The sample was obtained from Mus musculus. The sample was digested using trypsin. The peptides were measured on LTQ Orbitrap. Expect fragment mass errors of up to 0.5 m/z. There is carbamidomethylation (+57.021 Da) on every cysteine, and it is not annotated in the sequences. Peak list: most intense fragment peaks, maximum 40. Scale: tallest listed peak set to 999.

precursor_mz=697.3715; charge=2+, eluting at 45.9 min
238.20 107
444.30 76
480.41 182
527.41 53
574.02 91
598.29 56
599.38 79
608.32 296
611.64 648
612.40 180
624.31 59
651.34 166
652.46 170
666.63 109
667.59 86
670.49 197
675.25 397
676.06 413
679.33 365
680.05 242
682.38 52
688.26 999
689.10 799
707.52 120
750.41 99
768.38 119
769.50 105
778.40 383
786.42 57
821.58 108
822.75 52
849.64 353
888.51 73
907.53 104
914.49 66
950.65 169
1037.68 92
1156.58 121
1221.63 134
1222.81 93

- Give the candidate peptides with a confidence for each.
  {"LDNTTAAVQELGR(+6.02)": "firm, 99%"}

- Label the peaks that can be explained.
  238.20: y_2+, 444.30: b_4+, 480.41: y_4+, 527.41: b_5-H2O+, 598.29: b_6-H2O+, 599.38: b_6-NH3+, 608.32: y_5+, 670.49: b_7-NH3+, 688.26: precursor-H2O++, 707.52: y_6+, 768.38: b_8-H2O+, 778.40: y_7+, 786.42: b_8+, 849.64: y_8+, 914.49: b_9+, 950.65: y_9+, 1156.58: b_11+

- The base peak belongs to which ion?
  m/z 688.26 is assigned as precursor-H2O++, that is, the whole peptide after loss of water.

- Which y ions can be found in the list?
  y2, y4, y5, y6, y7, y8 and y9.

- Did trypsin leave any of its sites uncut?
  None were missed.